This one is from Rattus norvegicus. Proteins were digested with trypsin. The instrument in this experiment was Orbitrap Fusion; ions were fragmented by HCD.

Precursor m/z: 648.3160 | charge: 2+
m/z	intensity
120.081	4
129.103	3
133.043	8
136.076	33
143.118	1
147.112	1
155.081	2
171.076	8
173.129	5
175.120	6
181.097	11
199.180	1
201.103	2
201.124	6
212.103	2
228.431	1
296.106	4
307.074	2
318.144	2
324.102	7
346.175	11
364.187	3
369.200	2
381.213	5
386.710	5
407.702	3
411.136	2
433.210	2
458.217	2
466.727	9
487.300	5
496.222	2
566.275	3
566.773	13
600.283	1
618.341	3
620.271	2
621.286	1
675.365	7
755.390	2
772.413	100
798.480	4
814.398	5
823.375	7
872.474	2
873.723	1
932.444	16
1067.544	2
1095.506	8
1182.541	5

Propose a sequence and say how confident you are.
LSYC[+57.0215]PGMGAALR
Certainty: 99%

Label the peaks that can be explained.
m/z 175.120: y1
m/z 487.300: y5
m/z 618.341: y6
m/z 675.365: y7
m/z 772.413: y8
m/z 386.710: y8 2+
m/z 932.444: y9
m/z 466.727: y9 2+
m/z 1095.506: y10
m/z 1182.541: y11
m/z 201.124: b2
m/z 364.187: b3
m/z 755.390: y8-NH3
m/z 458.217: y9-NH3 2+
m/z 346.175: b3-H2O
m/z 173.129: a2
m/z 155.081: int(PG)
m/z 296.106: int(YC[+57.0215]-CO)
m/z 324.102: int(YC[+57.0215])
m/z 411.136: int(SYC[+57.0215])
m/z 133.043: imm C(cam)
m/z 136.076: imm Y

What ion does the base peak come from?
Assignment for m/z 772.413: y8, i.e. the last 8 residues (PGMGAALR), charge 1+.

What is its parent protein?
Sodium/potassium-transporting ATPase subunit alpha-1 (Atp1a1, P06685), residues 968 to 979.

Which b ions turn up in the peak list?
b2 and b3.

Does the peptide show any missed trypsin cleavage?
No site was missed.